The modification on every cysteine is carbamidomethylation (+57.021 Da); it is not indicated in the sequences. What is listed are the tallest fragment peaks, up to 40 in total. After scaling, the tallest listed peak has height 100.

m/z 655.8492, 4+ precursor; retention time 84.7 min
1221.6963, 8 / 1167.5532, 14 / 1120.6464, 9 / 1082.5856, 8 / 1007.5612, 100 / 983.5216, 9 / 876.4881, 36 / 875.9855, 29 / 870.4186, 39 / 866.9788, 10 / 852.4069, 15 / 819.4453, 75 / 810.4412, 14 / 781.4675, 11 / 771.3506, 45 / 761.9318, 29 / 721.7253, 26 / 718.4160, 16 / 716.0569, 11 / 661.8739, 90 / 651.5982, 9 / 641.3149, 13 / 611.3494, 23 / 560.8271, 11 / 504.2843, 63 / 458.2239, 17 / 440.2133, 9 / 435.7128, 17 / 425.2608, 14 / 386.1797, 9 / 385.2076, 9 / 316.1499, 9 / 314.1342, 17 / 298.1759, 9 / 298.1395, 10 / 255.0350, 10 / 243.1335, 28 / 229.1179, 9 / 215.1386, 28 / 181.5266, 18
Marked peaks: 215.1386 [a2], 229.1179 [internal LD], 243.1335 [b2], 298.1395 [internal TDV-H2O], 314.1342 [internal PTD], 316.1499 [internal TDV], 425.2608 [y3], 440.2133 [b5-H2O], 458.2239 [b5], 504.2843 [y8^2], 560.8271 [y9^2], 611.3494 [y10^2], 641.3149 [internal PTDVLD], 651.5982 [precursor-NH3^4], 661.8739 [y11^2], 718.4160 [y12^2], 721.7253 [y19^3], 761.9318 [y13^2], 771.3506 [b8], 781.4675 [y6], 810.4412 [y14-H2O^2], 819.4453 [y14^2], 852.4069 [b9-H2O], 866.9788 [y15-H2O^2], 870.4186 [b9], 875.9855 [y15^2], 876.4881 [y15^2 isotope], 1007.5612 [y8], 1120.6464 [y9], 1167.5532 [b12-H2O], 1221.6963 [y10]
Rank 1: LEGSAPTDVLDSLTTIPELKDHLR
Certainty: high
Modifications: none
Theoretical neutral mass: 2619.3756 Da
Explained intensity: 89%
Backbone bonds with an ion: 13 of 23

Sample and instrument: Taxon: Homo sapiens. The sample: strain: K562; material: whole cells; treatment: in vivo crosslinking with DSBSO; dose: 2 mM DSBSO; extract: DBCO bead affinity enrichment of crosslinked peptides, size exclusion fractionation; fraction: SEC fraction 9. The peptides result from digestion with trypsin. Note that the data were acquired on Orbitrap Eclipse with HCD fragmentation.